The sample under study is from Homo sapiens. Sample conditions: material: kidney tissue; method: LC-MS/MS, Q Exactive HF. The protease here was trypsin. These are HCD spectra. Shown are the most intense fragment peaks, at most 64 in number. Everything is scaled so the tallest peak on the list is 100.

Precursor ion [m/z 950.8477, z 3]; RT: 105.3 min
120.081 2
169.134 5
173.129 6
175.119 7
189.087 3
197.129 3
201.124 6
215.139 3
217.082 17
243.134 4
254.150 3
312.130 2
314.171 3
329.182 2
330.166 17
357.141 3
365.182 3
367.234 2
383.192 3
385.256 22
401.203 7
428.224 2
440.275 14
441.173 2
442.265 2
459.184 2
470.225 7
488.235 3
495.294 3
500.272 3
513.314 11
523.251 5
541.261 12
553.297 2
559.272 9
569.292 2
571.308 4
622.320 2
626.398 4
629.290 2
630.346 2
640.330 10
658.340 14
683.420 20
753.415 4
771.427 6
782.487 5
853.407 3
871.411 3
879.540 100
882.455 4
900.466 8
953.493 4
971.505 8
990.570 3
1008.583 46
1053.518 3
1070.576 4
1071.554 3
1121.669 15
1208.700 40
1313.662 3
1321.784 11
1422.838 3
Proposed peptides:
1) SELASAVLEAVENNTLSIEPVGLQPIR via the M+1 peak, probable, 90%
Modifications: none; Backbone bonds with an ion: 23 of 26; Protein: Rab-3A-interacting protein (RAB3IP, Q96QF0); Species: Homo sapiens; Precursor neutral mass: 2849.521 Da (M+1 peak); Order not fixed by the main ion series: S1-E2, E12-N13, P25-I26
Explained peaks:
ion	m/z
y8	879.540
y9	1008.583
y11	1208.700
y3	385.256
y6	683.420
b3	330.166
b2	217.082
y10	1121.669
y8²⁺	440.275
b7	658.340
b6-H2O	541.261
y4	513.314
y12	1321.784
b7-H2O	640.330
b6	559.272
b10	971.505
b9	900.466
b4	401.203
b5-H2O	470.225
y1	175.119
LS internal	201.124
b8	771.427
LS-CO internal	173.129
y7	782.487
PV-CO internal	169.134
b9-H2O	882.455
y5	626.398
b11	1070.576
b10-H2O	953.493
b8-H2O	753.415
EL internal	243.134
y13	1422.838
a2	189.087
PVG internal	254.150
ELA internal	314.171
PV internal	197.129
b5	488.235
b4-H2O	383.192
PVGLQ internal	495.294
b13	1313.662
y9-H2O	990.570
TL internal	215.139
PVGL internal	367.234
NTL internal	329.182
ENNT internal	459.184
a7	630.346